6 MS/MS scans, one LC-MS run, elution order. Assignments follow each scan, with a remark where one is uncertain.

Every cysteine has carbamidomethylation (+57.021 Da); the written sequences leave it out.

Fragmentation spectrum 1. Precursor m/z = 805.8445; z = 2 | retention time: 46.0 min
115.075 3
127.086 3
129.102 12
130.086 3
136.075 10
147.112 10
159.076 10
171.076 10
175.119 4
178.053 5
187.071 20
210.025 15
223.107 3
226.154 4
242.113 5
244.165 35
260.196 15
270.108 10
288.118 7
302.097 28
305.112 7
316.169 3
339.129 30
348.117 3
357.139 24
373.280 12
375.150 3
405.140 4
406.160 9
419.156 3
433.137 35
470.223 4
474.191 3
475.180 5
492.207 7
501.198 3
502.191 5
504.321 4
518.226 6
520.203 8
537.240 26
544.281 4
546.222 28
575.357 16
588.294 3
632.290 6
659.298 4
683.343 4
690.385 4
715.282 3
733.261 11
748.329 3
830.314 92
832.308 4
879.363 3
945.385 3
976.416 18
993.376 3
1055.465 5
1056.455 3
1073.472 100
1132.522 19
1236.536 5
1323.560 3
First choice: N[Deamidated]ATSYPPMCTQDPK
Probability correct: 99%
Marked peaks: 1073.472 = y9 | 244.165 = y2 | 537.240 = y9(2+) | 357.139 = b4-H2O | 187.071 = b2 | 976.416 = y8 | 129.102 = y1-H2O | 733.261 = internal PMCTQD | 270.108 = b3-H2O | 159.076 = a2 | 136.075 = imm(Y) | 147.112 = y1 | 520.203 = b5-H2O | 288.118 = b3 | 1055.465 = y9-H2O | 1236.536 = y10 | 226.154 = y2-H2O | 470.223 = y4-NH3 | 748.329 = y6 | 588.294 = y5 | 1056.455 = y9-NH3 | 1323.560 = y11 | 130.086 = y1-NH3 | 375.150 = b4 | 879.363 = y7

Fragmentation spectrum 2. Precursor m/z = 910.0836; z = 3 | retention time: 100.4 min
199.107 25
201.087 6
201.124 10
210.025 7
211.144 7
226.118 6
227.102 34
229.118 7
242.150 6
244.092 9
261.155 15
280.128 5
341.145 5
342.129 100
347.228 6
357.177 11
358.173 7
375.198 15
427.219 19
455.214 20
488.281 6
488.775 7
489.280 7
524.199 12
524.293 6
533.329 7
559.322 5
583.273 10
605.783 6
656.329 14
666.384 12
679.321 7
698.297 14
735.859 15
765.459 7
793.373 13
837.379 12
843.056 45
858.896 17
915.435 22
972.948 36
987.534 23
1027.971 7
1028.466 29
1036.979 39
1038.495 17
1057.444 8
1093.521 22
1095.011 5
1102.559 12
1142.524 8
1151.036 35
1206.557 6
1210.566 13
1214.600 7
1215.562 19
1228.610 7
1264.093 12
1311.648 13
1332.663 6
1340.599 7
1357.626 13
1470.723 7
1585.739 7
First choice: EAPEDIQDLMDIFGDRYCALNNK via the M+1 peak
Probability correct: 90%
Marked peaks: 342.129 = internal PED | 843.056 = y21(3+) | 1036.979 = y17(2+) | 972.948 = y16(2+) | 1151.036 = y19(2+) | 227.102 = internal PE | 1028.466 = y17-NH3(2+) | 199.107 = internal PE-CO | 915.435 = y15(2+) | 1093.521 = y18(2+) | 455.214 = internal PEDI | 1215.562 = y20(2+) | 858.896 = y14(2+) | 261.155 = y2 | 735.859 = y12(2+) | 375.198 = y3 | 698.297 = internal PEDIQD | 1357.626 = y11 | 1210.566 = y10 | 793.373 = y13(2+) | 524.199 = b5-H2O | 1264.093 = y21(2+) | 357.177 = internal DIQ | 201.124 = internal DI-CO | 583.273 = internal PEDIQ | 244.092 = internal QD | 358.173 = y3-NH3 | 1027.971 = y17-H2O(2+) | 1585.739 = y13 | 679.321 = y11(2+) | 1340.599 = y11-NH3 | 1470.723 = y12 | 229.118 = internal DI | 242.150 = internal IQ | 605.783 = y10(2+) | 201.087 = b2 | 1206.557 = y20-H2O(2+) | 488.281 = y4 | 280.128 = b3-H2O | 559.322 = y5

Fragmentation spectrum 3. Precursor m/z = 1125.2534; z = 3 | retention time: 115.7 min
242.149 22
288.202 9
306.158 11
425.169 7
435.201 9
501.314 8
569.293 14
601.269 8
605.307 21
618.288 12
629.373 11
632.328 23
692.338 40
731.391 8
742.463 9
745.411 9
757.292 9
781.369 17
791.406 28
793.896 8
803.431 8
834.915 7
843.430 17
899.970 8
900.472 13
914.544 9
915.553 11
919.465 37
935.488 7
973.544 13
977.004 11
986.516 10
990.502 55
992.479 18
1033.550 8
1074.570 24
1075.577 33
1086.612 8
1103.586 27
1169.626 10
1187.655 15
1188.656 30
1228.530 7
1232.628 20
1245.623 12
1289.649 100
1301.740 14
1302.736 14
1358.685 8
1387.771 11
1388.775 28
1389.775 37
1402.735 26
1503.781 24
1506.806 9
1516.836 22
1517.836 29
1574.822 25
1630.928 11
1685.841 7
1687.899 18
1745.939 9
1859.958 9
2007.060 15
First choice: LKDPDPDPNPGVINNVLATIGELAQVSGLEMR via the M+1 peak
Probability correct: 90%
Marked peaks: 1289.649 = y12 | 990.502 = y9 | 692.338 = y6 | 919.465 = y8 | 791.406 = y7 | 1103.586 = y10 | 1402.735 = y13 | 1574.822 = y15 | 1503.781 = y14 | 605.307 = y5 | 1232.628 = y11 | 1687.899 = y16 | 843.430 = b16(2+) | 781.369 = b7 | 569.293 = b5 | 900.472 = b17(2+) isotope | 306.158 = y2 | 977.004 = b19-H2O(2+) | 435.201 = y3 | 899.970 = b17(2+) | 793.896 = b15(2+) | 1358.685 = b13 | 1033.550 = b20-H2O(2+) | 935.488 = b18(2+) | 834.915 = b16-NH3(2+) | 1685.841 = b16 | 425.169 = internal DPDP

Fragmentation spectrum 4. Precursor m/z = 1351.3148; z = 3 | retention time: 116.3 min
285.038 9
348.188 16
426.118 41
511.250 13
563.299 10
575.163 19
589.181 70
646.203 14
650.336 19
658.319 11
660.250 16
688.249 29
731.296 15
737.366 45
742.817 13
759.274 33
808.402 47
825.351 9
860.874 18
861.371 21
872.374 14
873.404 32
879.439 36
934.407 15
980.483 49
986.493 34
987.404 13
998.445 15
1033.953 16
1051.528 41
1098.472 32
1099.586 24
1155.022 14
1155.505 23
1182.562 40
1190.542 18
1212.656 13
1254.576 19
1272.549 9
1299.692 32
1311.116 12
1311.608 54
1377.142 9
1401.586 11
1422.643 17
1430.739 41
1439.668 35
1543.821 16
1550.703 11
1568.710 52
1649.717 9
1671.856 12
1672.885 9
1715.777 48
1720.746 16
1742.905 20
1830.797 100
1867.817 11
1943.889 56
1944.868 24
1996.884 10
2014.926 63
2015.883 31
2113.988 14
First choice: PEEVHHGEEEVETFAFQAEIAQLMSLIINTFYSNK via the M+1 peak
Probability correct: 90%
Marked peaks: 1943.889 = b34-H2O(2+) | 1311.608 = b23(2+) isotope | 1430.739 = y12 | 986.493 = y8 | 1299.692 = y11 | 873.404 = y7 | 1098.472 = b19(2+) | 1099.586 = y9 | 861.371 = b15(2+) isotope | 1742.905 = y15 | 1254.576 = b22(2+) | 1190.542 = b21(2+) | 860.874 = b15(2+) | 1720.746 = b15 | 1543.821 = y13 | 348.188 = y3 | 1033.953 = b18(2+) | 998.445 = b17(2+) | 934.407 = b16(2+) | 1155.022 = b20(2+) | 742.817 = b13-H2O(2+) | 1212.656 = y10 | 511.250 = y4 | 1311.116 = b23(2+) | 1671.856 = y14 | 1867.817 = b16 | 1401.586 = b12 | 658.319 = y5 | 1649.717 = b14 | 825.351 = b14(2+) | 1272.549 = b11

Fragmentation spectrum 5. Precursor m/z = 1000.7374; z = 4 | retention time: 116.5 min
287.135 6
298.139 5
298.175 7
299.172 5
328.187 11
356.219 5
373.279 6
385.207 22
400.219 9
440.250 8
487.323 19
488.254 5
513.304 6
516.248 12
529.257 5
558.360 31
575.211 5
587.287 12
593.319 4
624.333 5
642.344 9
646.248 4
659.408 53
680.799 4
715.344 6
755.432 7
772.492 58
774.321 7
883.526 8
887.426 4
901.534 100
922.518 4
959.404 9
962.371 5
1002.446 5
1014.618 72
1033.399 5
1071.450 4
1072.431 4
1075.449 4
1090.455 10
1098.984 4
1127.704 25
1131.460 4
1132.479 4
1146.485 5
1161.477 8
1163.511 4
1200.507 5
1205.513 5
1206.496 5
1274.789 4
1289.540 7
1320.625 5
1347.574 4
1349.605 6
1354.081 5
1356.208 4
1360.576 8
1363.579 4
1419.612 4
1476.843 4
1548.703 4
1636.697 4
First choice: DVLGMAQDEMAQAFEDWN[Deamidated]KTELDSFLIEITANILK
Probability correct: 75%
Other contenders: DVLGMAQDEMAQAFEDWNKTELDSFLIEITANILK via the M+1 peak (confidence 25%)
Either deamidation, or the instrument picked a heavier isotope.
Marked peaks (top candidate): 901.534 = y8 | 1014.618 = y9 | 772.492 = y7 | 659.408 = y6 | 558.360 = y5 | 1127.704 = y10 | 385.207 = b4 | 487.323 = y4 | 516.248 = b5 | 587.287 = b6 | 328.187 = b3 | 1090.455 = b10 | 959.404 = b9 | 400.219 = internal ITAN | 1161.477 = b11 | 1360.576 = b13 | 883.526 = y8-H2O | 1289.540 = b12 | 287.135 = internal TAN | 373.279 = y3 | 715.344 = b7 | 356.219 = internal LIE | 299.172 = internal ANI | 488.254 = a5 | 1363.579 = b24(2+) | 1356.208 = y23(2+) | 1476.843 = y13 | 1636.697 = b15 | 1132.479 = b20-H2O(2+) | 1072.431 = b10-H2O

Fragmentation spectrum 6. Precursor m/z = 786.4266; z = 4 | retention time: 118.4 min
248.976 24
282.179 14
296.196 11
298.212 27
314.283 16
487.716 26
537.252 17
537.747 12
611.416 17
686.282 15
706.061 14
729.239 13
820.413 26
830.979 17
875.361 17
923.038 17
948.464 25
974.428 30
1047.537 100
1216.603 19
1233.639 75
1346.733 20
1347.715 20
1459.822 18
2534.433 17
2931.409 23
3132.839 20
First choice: MDQETVGNVVLLAIVTLISVVQNGFFAHK
Probability correct: 90%
Marked peaks: 1047.537 = y9 | 1233.639 = y11 | 974.428 = b9 | 298.212 = internal LLA | 820.413 = y7 | 948.464 = y8 | 1346.733 = y12 | 1216.603 = y11-NH3 | 1459.822 = y13 | 875.361 = b8 | 686.282 = b6-H2O

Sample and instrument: Taxonomy: Homo sapiens. Sample details: material: lung tissue; clinical group: lung adenocarcinoma tumor; method: nanoLC-MS/MS, Q Exactive Plus, data-dependent, label-free. The enzyme used for digestion was trypsin. How were the ions fragmented? By HCD.